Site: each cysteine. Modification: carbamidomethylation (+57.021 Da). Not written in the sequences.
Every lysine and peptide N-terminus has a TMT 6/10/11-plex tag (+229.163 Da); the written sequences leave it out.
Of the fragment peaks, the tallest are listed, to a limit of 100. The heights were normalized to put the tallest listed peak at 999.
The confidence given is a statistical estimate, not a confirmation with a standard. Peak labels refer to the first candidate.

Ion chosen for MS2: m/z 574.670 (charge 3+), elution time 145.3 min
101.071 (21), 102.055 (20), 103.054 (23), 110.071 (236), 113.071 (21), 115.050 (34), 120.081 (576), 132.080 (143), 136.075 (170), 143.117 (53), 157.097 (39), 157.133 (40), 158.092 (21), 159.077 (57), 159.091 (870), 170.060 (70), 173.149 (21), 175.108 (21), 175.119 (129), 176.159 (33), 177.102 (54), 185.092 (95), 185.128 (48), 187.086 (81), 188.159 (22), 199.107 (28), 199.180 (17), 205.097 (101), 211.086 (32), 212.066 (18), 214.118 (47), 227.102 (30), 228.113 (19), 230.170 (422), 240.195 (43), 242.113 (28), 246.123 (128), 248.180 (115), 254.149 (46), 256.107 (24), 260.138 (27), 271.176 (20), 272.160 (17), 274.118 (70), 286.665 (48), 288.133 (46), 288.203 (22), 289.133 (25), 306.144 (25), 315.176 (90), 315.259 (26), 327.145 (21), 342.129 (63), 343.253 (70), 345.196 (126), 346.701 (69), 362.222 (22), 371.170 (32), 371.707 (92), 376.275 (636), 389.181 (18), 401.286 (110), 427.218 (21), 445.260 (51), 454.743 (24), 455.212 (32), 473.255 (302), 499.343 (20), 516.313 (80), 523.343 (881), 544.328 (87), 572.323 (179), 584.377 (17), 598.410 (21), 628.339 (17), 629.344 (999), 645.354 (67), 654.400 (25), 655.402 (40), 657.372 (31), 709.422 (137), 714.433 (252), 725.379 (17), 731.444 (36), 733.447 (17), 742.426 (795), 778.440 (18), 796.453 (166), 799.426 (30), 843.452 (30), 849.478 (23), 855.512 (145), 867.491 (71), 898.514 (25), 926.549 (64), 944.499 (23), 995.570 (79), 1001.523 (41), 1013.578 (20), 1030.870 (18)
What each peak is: 376.275 (y1); 523.343 (y2); 709.422 (y3); 796.453 (y4); 867.491 (y5); 345.196 (b1); 473.255 (b2); 572.323 (b3); 629.344 (b4); 742.426 (b5); 855.512 (b6); 926.549 (b7); 1013.578 (b8); 346.701 (y3-NH3++); 778.440 (y4-H2O); 849.478 (y5-H2O); 995.570 (b8-H2O); 445.260 (a2); 544.328 (a3); 714.433 (a5); 157.097 (internal VG); 157.133 (internal LA-CO); 159.077 (internal AS); 185.128 (internal LA); 246.123 (internal SW-CO); 254.149 (internal LAS-H2O); 256.107 (internal SW-H2O); 272.160 (internal LAS); 274.118 (internal SW); 101.071 (imm. Q); 120.081 (imm. F); 159.091 (imm. W); 230.170 (intact tag)
Best hit: DQVGILASWFK
Confidence: 99%
Mods: only the fixed ones
Calculated mass: 1720.9918 Da
Matched intensity: 71%
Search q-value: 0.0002
Precursor neutral mass: 1720.988 Da
Residues the ladder does not order: none

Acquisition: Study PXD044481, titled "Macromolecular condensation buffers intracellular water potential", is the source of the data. Material from Mus musculus was analysed. Recorded for this sample: material: primary lung fibroblasts; tmt channels: control, hypoosmotic, hyperosmotic, low temperature, high temperature (duplicates) mixed in one run. The proteins underwent trypsin digestion. Measured on Q Exactive (HCD).